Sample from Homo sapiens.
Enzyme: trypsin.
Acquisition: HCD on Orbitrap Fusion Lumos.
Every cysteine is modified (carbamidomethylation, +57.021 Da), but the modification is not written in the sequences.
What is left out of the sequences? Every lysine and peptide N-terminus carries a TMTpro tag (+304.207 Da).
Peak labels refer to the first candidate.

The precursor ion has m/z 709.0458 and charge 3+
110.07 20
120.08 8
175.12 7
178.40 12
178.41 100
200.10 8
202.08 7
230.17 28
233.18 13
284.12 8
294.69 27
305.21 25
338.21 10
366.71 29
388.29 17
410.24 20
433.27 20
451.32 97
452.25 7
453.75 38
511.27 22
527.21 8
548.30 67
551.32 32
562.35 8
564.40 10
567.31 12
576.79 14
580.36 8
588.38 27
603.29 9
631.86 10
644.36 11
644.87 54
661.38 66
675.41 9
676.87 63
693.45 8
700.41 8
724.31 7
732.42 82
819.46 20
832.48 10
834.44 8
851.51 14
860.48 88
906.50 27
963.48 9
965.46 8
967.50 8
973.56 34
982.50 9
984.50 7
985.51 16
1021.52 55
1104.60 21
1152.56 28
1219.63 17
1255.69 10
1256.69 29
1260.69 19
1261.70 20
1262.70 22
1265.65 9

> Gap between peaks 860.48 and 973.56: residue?
Delta = 113.08; match: leucine or isoleucine (L/I) (residue mass 113.08).

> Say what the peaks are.
imm(H) = 110.07 | int. AQ = 200.10 | y2^2 = 294.69 | intact tag = 305.21 | y3^2 = 338.21 | y5^2 = 410.24 | b1 = 433.27 | y1 = 451.32 | y6^2 = 453.75 | y7^2 = 511.27 | b2 = 548.30 | y8^2 = 576.79 | y2 = 588.38 | b3 = 661.38 | y3 = 675.41 | b4 = 732.42 | y5 = 819.46 | a5 = 832.48 | b5 = 860.48 | y6 = 906.50 | b6 = 973.56 | y7 = 1021.52 | b7 = 1104.60 | y8 = 1152.56 | b8 = 1219.63 | y9 = 1265.65

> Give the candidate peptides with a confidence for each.
* QDLAQLMN[Deamidated]SSGSHK | strong, 95%

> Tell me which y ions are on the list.
y1, y2, y3, y5, y6, y7, y8 and y9.

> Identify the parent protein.
COP9 signalosome complex subunit 4 (COPS4, Q9BT78), residues 7 to 20.

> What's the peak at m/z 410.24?
The signal at m/z 410.24 is annotated y5^2: the last 5 residues (SGSHK), charge 2+.

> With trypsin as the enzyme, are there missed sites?
Zero.